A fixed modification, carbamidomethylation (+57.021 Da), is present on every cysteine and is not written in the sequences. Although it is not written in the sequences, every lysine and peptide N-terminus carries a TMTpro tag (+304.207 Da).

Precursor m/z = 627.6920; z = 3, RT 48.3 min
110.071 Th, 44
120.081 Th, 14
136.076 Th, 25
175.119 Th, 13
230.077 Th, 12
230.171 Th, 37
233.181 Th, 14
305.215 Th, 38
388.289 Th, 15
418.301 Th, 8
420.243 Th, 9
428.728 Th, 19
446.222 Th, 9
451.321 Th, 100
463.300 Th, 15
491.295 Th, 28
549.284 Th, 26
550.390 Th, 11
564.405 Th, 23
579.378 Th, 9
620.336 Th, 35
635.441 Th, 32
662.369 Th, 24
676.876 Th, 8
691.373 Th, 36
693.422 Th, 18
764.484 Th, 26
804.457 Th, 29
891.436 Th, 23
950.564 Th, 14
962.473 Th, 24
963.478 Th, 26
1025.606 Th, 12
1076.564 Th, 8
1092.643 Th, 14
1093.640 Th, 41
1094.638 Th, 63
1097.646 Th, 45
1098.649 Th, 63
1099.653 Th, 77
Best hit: DEINDALINQK
Conf.: secure
Molecular formula: C69[13C]14H139N17[15N]4O27
Calculated monoisotopic mass: 1880.0500 Da
Error: +2.2 ppm
Intensity explained: 27%
Bond coverage: 8 of 10
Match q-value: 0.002
Measured neutral mass: 1880.054 Da
Order not shown by the fragments: N4-D5
Identified fragments:
- 451.321: y1 +K
- 579.378: y2 +Q
- 693.422: y3 +N
- 420.243: b1 +D
- 549.284: b2 +E
- 662.369: b3 +I
- 891.436: b5 +ND
- 962.473: b6 +A
- 305.215: whole tag
- 963.478: b6 iso1

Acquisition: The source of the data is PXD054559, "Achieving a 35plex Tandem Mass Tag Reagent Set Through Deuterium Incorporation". organism=Homo sapiens. Recorded for this sample: material: cells. enzyme=trypsin. Dissociation method: HCD.